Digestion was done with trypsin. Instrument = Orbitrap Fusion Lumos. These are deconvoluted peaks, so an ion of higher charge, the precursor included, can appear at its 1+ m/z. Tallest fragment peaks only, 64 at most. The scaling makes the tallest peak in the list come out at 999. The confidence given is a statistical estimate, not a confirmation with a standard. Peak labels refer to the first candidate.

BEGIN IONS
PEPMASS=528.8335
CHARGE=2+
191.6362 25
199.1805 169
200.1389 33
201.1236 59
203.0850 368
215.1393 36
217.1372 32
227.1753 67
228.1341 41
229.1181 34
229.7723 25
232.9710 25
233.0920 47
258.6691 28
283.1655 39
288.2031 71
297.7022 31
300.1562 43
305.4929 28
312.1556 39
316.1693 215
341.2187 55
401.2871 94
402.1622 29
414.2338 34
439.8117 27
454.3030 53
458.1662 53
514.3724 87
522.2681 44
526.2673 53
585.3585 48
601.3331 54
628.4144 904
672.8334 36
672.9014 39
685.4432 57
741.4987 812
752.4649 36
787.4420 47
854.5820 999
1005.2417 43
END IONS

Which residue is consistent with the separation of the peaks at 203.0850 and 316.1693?
The spacing of 113.0843 matches leucine or isoleucine (L/I), whose residue mass is 113.0841.

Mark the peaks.
y7+ at 854.5820 | y5+ at 628.4144 | y6+ at 741.4987 | b2+ at 203.0850 | b3+ at 316.1693 | int(LI-CO) at 199.1805 | y3+ at 401.2871 | y4+ at 514.3724 | y2+ at 288.2031 | int(LI) at 227.1753 | int(LIN) at 341.2187 | b5-NH3+ at 526.2673 | int(LINL) at 454.3030 | int(IN) at 228.1341 | int(IN-CO) at 200.1389

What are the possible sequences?
AMLINLILR
Certainty: high